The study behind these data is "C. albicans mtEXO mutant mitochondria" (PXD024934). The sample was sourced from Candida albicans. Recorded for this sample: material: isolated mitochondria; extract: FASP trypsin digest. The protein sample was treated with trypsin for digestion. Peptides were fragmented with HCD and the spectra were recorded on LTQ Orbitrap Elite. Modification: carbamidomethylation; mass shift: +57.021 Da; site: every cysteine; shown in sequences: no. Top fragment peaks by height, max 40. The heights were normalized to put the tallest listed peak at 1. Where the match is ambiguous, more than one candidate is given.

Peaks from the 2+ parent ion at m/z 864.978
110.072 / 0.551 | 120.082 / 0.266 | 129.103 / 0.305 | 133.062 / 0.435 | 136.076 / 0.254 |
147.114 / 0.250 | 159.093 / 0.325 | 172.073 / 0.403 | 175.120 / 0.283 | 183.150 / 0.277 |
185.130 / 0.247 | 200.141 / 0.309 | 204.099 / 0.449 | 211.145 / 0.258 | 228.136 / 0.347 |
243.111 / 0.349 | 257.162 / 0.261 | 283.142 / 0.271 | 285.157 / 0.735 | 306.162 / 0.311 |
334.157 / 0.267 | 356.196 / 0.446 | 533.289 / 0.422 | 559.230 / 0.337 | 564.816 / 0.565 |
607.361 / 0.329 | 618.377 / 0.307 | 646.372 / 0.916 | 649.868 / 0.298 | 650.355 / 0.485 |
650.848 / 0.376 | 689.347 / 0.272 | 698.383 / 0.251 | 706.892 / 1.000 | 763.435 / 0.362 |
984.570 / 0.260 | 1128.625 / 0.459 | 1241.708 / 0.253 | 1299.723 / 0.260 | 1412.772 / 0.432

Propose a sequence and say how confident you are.
LPANLHPLQSGIGNIAN, near certain, 98%

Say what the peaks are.
| m/z | ion |
|---|---|
| 133.062 | y1 |
| 204.099 | y2 |
| 211.145 | b2 |
| 646.372 | b6 |
| 984.570 | b9 |
| 1128.625 | b11 |
| 564.816 | b11²⁺ |
| 1241.708 | b12 |
| 649.868 | b13²⁺ |
| 1412.772 | b14 |
| 706.892 | b14²⁺ |
| 763.435 | b15²⁺ |
| 698.383 | b14-NH3²⁺ |
| 183.150 | a2 |
| 618.377 | a6 |
| 172.073 | GN internal |
| 185.130 | IA internal |
| 200.141 | NL-CO internal |
| 228.136 | NL internal |
| 283.142 | PAN internal |
| 285.157 | IGN internal |
| 356.196 | GNIA internal |
| 533.289 | PANLH internal |
| 110.072 | H immonium |

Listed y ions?
y1 and y2.

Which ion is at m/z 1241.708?
Peak m/z 1241.708 -> b12: the first 12 residues (LPANLHPLQSGI), charge 1+.

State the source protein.
Acetyl-CoA hydrolase (ACH1, P83773), residues 265 to 281.